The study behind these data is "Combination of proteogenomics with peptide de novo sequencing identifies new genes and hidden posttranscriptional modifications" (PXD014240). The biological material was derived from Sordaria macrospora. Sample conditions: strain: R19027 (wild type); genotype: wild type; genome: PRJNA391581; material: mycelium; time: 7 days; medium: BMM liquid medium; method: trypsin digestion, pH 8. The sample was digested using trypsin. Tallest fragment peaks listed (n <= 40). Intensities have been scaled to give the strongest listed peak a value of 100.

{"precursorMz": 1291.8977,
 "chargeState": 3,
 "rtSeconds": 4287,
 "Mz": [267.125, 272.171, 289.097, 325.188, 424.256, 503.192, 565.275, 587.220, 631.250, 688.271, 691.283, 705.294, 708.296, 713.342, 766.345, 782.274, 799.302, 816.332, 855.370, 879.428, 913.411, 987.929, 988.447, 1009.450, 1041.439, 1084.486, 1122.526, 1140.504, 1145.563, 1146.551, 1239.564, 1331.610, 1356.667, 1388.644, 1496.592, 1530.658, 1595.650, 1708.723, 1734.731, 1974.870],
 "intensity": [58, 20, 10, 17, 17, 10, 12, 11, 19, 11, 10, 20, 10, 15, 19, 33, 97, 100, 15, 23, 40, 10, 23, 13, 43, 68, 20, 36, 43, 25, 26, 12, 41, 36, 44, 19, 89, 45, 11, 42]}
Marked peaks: y11 1145.563; y13 1388.644; y19 1974.870; y19²⁺ 987.929; b4 503.192; b5 631.250; b6 688.271; b7 816.332; b10 1041.439; b11 1140.504; b12 1239.564; b7-NH3 799.302; internal PGAV 325.188; internal PGAVV 424.256; internal PSGGC(+57.02)Q 587.220
Likeliest peptide: LDNC(+57.02)QGQPGAVVSSDAEGNPSGGC(+57.02)QGWSNGGHVDVIFT
Assignment confidence: 90%
Could also be: none found
Modifications: carbamidomethylation on C4 and carbamidomethylation on C24; Theoretical neutral mass: 3872.6755 Da; Mass error: -1.1 ppm; Matched intensity: 43%; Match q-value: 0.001; From protein: Uncharacterized protein (SMACR_03638, A0A8S9A1L0); Observed mass: 3872.671 Da; Order not fixed by the main ion series: L1-C4, P8-A10, S13-N19, P20-Q25, G26-W27, S28-T38